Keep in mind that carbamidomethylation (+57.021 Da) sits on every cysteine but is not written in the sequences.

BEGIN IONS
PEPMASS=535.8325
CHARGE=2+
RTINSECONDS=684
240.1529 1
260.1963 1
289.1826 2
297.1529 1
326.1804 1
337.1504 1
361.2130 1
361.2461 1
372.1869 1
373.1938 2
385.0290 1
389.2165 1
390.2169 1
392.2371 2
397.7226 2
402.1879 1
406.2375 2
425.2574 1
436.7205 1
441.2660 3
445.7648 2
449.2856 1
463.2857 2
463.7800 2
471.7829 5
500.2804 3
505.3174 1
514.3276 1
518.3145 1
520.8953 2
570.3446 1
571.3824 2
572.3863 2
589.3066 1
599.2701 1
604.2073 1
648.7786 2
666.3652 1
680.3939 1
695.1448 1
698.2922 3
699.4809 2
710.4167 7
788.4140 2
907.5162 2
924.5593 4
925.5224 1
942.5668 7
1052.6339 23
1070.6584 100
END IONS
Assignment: KGADKPITLK
P(correct): 99%
Mods: none
Precursor mass error: +0.8 ppm
Backbone bonds with an ion: 6 of 9
Neutral mass: 1069.650 Da
Stretches of unproven order: G2-D4, P6-I7
Identified fragments: y2 260.1963; y3 361.2461; b4 372.1869; b8-17^2+ 397.7226; b8^2+ 406.2375; y9^2+ 471.7829; b5 500.2804; y5 571.3824; y6 699.4809; b7 710.4167; b9-17 907.5162; b9 924.5593; y9-17 925.5224; y9 942.5668; precursor 1070.6584

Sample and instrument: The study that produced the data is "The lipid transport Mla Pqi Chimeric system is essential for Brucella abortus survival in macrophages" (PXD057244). In terms of species, the sample is from Brucella abortus. The sample: material: cell lysate; extract: Strep-tag affinity pull-down of MpcA (MagStrep XT beads). Digestion protease: trypsin. Spectrometer: timsTOF Pro.